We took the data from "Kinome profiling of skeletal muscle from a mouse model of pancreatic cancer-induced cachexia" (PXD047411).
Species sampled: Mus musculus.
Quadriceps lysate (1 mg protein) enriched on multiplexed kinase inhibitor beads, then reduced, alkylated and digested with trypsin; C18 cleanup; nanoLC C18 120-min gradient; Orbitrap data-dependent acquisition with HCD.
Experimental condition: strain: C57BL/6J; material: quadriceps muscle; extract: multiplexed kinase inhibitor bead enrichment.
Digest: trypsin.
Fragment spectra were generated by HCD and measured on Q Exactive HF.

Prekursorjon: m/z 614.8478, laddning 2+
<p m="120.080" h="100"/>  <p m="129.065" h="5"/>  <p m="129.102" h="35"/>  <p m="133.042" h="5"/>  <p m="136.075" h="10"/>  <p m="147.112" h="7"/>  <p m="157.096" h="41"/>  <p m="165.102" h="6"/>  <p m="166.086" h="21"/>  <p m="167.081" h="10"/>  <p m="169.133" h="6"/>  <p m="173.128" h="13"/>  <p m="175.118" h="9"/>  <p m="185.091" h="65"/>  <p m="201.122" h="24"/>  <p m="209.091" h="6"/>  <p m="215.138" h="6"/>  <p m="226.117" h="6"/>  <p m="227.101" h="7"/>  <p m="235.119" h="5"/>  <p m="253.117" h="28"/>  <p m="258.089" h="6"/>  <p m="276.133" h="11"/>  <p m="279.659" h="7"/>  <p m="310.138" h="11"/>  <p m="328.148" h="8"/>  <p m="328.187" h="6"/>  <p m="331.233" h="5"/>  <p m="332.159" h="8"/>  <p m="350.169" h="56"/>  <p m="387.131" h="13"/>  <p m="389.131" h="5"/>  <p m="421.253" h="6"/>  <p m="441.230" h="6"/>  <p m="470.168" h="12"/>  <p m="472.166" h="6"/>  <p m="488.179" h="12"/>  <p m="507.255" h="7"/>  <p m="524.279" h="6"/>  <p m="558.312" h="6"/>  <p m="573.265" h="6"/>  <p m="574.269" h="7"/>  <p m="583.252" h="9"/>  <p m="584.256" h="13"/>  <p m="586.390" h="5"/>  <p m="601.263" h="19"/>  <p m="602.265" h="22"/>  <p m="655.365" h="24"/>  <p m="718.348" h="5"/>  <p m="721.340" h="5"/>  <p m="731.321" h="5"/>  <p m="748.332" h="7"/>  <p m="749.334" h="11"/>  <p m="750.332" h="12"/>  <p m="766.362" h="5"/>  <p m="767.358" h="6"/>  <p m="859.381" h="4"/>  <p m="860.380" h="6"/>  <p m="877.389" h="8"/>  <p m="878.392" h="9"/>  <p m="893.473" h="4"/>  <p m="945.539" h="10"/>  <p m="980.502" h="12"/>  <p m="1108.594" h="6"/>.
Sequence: SPVDMLGVVLAK, 70%; alternatively another sequence or form, 30%
Peak labels: 129.102: y1-H2O+ | 147.112: y1+ | 157.096: a2+ | 167.081: b2-H2O+ | 185.091: b2+ | 201.122: y2-NH3+ | 331.233: y3+ | 586.390: y6+ | 945.539: y9+